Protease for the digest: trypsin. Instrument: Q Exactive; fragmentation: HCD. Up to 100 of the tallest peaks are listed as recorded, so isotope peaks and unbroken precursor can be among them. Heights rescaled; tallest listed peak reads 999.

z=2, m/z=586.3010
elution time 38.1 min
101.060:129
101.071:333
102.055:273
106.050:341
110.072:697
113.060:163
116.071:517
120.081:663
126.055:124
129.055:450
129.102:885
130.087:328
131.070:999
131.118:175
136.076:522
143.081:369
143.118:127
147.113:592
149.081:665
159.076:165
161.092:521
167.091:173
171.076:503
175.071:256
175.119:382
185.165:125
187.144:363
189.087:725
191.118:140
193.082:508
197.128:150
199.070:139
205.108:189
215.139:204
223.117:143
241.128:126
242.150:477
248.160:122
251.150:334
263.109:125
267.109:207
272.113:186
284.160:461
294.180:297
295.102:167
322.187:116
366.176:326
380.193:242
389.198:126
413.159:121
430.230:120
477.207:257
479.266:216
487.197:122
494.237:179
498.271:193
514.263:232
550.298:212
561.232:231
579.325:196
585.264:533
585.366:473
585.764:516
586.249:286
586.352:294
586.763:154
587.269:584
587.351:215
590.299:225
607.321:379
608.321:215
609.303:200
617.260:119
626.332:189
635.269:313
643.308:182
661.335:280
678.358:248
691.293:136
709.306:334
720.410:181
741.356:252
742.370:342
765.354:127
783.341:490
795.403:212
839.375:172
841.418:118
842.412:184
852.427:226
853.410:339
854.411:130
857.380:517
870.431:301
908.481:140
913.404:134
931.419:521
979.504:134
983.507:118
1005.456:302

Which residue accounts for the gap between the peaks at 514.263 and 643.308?
Observed difference: 129.045. Matching residue: glutamate (E). Residue mass: 129.043.

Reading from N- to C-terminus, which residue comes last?
Serine, i.e. S.

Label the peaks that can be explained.
  189.087 b2
  110.072 H immonium
  161.092 a2
  193.082 y2
  171.076 b2-H2O
  284.160 b3-H2O
  742.370 y7
  106.050 y1
  853.410 y8-NH3
  101.071 Q immonium
  366.176 int(VEH)
  870.431 y8
  102.055 E immonium
  175.071 y2-H2O
  380.193 int(EHL)
  514.263 y5
  852.427 y8-H2O
  795.403 b7
  643.308 y6
  494.237 int(QVEH)
  908.481 b8
  979.504 b9
  854.411 y8-NH3 isotope
  389.198 b7-H2O^2+
  430.230 b4
  983.507 y9
  322.187 int(HLA)

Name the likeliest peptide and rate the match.
* STIQVEHLASS - 99%

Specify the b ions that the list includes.
b2, b4, b7, b8 and b9.